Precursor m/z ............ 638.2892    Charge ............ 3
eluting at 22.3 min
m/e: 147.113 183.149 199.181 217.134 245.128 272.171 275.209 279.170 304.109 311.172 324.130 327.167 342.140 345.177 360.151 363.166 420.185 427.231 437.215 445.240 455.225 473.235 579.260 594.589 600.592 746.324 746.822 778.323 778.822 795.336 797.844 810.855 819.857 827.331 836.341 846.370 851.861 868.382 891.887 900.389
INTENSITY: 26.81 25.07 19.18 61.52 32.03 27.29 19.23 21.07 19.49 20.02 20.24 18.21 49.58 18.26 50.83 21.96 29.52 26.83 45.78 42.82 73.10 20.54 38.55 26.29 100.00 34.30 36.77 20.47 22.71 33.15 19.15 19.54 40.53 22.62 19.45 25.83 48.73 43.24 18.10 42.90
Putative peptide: IPFYM[Oxidation]STDC[Carbamidomethyl]ENLLKK, carrying a calcium ion in place of two protons (+37.947 Da) at an undetermined site
Confidence in the match: low, 40%
Next best: something else (low, 60%)
Precursor neutral mass: 1911.846 Da
Annotation: 147.11 (y1), 275.21 (y2), 778.32 (y12(2+)), 851.86 (y13(2+)), 900.39 (y14(2+)), 600.59 (y14(3+)), 746.32 (y12-CH4SO(2+)), 819.86 (y13-CH4SO(2+)), 891.89 (y14-NH3(2+)), 183.15 (a2), 746.82 (y12-CH4SO(2+) isotope), 778.82 (y12(2+) isotope)

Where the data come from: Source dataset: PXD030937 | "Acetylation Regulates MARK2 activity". In terms of species, the sample is from Homo sapiens. Cleavage enzyme: trypsin. The spectra come from Q Exactive HF, and fragmentation was by HCD.